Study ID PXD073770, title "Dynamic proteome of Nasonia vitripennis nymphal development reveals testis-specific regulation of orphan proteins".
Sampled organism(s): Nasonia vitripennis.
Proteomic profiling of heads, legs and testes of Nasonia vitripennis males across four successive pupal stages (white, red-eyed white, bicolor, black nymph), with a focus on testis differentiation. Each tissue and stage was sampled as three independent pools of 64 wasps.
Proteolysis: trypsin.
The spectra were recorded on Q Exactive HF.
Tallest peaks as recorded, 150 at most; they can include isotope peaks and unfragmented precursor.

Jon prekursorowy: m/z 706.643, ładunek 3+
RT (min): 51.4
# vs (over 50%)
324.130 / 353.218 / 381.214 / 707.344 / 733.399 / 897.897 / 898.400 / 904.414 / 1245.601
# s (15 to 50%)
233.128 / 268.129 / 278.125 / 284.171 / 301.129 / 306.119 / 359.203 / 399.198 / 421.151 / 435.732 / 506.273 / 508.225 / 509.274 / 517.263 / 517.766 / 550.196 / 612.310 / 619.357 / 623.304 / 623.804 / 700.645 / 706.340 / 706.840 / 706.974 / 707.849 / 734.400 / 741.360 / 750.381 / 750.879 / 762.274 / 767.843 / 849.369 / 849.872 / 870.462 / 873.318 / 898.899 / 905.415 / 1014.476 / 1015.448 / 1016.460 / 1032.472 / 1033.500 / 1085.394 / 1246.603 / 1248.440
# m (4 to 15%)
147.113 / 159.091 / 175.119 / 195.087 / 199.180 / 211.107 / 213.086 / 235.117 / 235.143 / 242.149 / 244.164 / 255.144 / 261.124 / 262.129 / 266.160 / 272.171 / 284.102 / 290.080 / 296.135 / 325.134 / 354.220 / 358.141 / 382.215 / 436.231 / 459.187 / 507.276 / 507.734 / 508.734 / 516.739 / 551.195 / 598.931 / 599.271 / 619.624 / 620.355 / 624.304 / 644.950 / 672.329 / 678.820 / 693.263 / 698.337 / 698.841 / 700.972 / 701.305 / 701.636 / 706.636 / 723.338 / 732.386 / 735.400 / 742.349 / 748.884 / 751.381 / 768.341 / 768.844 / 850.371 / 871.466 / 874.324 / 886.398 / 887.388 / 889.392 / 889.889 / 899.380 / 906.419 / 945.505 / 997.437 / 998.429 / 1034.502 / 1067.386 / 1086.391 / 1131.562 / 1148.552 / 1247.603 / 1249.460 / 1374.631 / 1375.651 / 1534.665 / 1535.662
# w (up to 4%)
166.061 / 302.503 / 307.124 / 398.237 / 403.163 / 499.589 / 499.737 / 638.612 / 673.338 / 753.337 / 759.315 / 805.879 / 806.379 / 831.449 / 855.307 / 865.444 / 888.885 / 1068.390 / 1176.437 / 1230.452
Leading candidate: EGHPYC[Carbamidomethyl]EPDYHNLFSPR - 99%
PTMs: carbamidomethylation on C6
Elemental formula: C94H128N26O29S
Explained intensity: 53%
Backbone bonds with an ion: 14 of 16
Observed mass: 2116.907 Da
Ion assignments: y1 at 175.12, GH internal at 195.09, PD internal at 213.09, PY-28 internal at 233.13, HP internal at 235.12, y2-17 at 255.14, PY internal at 261.12, y2 at 272.17, C[Carbamidomethyl]E internal at 290.08, a3 at 296.14, YH internal at 301.13, b3-18 at 306.12, b3-18 M+1 at 307.12, b3 at 324.13, b3 M+1 at 325.13, y3 at 359.20, PYC[Carbamidomethyl] internal at 421.15, y7^2 at 435.73, y7^2 M+1 at 436.23, y4 at 506.27, y4 M+1 at 507.28, y8^2 at 517.26, y8^2 M+1 at 517.77, PYC[Carbamidomethyl]E internal at 550.20, PYC[Carbamidomethyl]E internal M+1 at 551.20, y14^3 at 598.93, y14^3 M+1 at 599.27, y5 at 619.36, y5 M+1 at 620.36, y10^2 at 623.30, y10^2 M+1 at 623.80, y10^2 M+2 at 624.30, y11-18^2 at 678.82, b11^2 at 693.26, precursor-18^3 at 700.65, y6 at 733.40, y6 M+1 at 734.40, y6 M+2 at 735.40, PYC[Carbamidomethyl]EPD internal at 762.27, y12^2 at 767.84, y12^2 M+1 at 768.34, y12^2 M+2 at 768.84, y13^2 at 849.37, y13^2 M+1 at 849.87, y13^2 M+2 at 850.37, b7-18 at 855.31, y7 at 870.46, y7 M+1 at 871.47, b7 at 873.32, b7 M+1 at 874.32, y14-17^2 at 889.39, y14-17^2 M+1 at 889.89, y14^2 at 897.90, y14^2 M+1 at 898.40, y14^2 M+2 at 898.90, b9-18 at 1067.39, b9-18 M+1 at 1068.39, b9 at 1085.39, b9 M+1 at 1086.39, y9 at 1148.55, b10-18 at 1230.45, y10 at 1245.60, y10 M+1 at 1246.60, y10 M+2 at 1247.60, y11 at 1374.63, y12 at 1534.67, y12 M+1 at 1535.66